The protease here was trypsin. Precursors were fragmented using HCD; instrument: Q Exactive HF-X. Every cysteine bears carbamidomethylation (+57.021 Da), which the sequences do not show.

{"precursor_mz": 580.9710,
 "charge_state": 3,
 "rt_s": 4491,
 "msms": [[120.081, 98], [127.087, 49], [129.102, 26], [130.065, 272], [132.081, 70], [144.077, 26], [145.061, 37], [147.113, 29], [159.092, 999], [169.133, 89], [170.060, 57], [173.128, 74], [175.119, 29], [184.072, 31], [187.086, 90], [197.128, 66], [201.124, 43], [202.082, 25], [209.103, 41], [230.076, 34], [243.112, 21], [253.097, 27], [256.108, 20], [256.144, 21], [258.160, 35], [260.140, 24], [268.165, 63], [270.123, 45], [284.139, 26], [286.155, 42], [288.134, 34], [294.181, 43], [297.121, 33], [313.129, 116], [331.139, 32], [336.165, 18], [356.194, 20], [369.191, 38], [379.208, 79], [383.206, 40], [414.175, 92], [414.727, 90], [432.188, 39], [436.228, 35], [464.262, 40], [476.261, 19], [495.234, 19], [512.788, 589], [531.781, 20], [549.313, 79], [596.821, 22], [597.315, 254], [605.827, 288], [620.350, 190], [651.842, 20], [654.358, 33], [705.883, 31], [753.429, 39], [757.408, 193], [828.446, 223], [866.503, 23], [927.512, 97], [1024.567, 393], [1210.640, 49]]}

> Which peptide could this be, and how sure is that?
GSWTVWPVAHAINFR
Probability correct: 99%

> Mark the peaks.
y1 175.119; y3 436.228; y4 549.313; y5 620.350; y6 757.408; y6^2 379.208; y7 828.446; y7^2 414.727; y8 927.512; y8^2 464.262; y9 1024.567; y9^2 512.788; y10 1210.640; y10^2 605.827; y12^2 705.883; b2 145.061; b3 331.139; b4 432.188; y10-17^2 597.315; b3-18 313.129; b4-18 414.175; int. PV-28 169.133; int. TV-28 173.128; int. PV 197.128; int. TV 201.124; int. AH 209.103; int. WP-28 256.144; int. VW-28 258.160; int. WT-28 260.140; int. PVA 268.165; int. WT-18 270.123; int. WP 284.139; int. VW 286.155; int. WT 288.134; int. VWP 383.206; int. PVAHA 476.261; imm F 120.081; imm W 159.092

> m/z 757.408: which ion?
The signal at m/z 757.408 is annotated y6: the last 6 residues (HAINFR), charge 1+.

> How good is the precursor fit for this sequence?
We calculate m/z 580.9705, so the error is +0.9 ppm.

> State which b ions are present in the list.
b2, b3 and b4.